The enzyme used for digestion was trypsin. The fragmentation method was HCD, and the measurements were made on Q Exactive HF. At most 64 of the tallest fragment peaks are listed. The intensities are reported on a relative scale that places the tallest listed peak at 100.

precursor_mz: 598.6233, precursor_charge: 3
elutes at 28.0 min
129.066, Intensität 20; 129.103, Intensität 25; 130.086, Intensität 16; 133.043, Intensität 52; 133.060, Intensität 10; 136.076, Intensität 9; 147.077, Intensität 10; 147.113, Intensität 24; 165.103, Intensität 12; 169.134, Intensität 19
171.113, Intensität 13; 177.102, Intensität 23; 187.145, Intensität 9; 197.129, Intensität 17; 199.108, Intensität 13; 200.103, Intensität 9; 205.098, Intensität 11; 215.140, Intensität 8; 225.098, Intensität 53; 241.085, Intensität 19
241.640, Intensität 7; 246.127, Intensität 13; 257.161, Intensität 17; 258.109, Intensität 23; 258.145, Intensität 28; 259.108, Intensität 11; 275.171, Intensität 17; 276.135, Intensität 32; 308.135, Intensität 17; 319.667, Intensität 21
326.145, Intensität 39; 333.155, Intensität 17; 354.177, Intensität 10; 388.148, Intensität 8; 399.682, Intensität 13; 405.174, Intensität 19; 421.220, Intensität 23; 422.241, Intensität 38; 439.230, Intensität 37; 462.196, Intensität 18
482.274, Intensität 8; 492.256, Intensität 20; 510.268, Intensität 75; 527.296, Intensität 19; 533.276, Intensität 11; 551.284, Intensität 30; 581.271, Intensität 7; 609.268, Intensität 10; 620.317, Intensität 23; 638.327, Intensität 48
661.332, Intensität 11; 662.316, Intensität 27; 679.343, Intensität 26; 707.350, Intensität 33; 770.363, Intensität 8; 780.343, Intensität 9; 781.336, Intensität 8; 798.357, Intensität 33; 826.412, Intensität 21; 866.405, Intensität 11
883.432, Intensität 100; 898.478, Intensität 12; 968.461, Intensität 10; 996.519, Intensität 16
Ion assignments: 147.113 y1 +K; 275.171 y2 +Q; 422.241 y3 +F; 551.284 y4 +E; 679.343 y5 +Q; 826.412 y6 +F; 883.432 y7 +G; 996.519 y8 +L; 225.098 b2 +SH; 326.145 b3 +T; 439.230 b4 +L; 510.268 b5 +A; 638.327 b6 +Q; 319.667 b6 2+; 798.357 b7 +C[Carbamidomethyl]; 399.682 b7 2+; 968.461 b9 +LG; 129.103 y1-H2O; 130.086 y1-NH3; 257.161 y2-H2O; 258.145 y2-NH3; 533.276 y4-H2O; 661.332 y5-H2O; 662.316 y5-NH3; 866.405 y7-NH3; 308.135 b3-H2O; 421.220 b4-H2O; 492.256 b5-H2O; 620.317 b6-H2O; 780.343 b7-H2O; 781.336 b7-NH3; 482.274 a5; 770.363 a7; 171.113 LG internal; 177.102 GF-CO internal; 187.145 TL-CO internal; 197.129 TL-H2O internal; 200.103 AQ internal; 205.098 GF internal; 215.140 TL internal; 258.109 QE internal; 276.135 FQ internal; 333.155 GFQ internal; 462.196 GFQE internal; 133.043 imm(C(cam))
Proposed peptide: SHTLAQC[Carbamidomethyl]LGFQEFQK
P(correct): 99%
Formula: C79H120N22O24S | Calculated monoisotopic mass: 1792.8567 Da | Precursor mass error: -4.8 ppm | Explained intensity: 81% | Bond coverage: 13 of 14 | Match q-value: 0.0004 | Observed mass: 1792.848 Da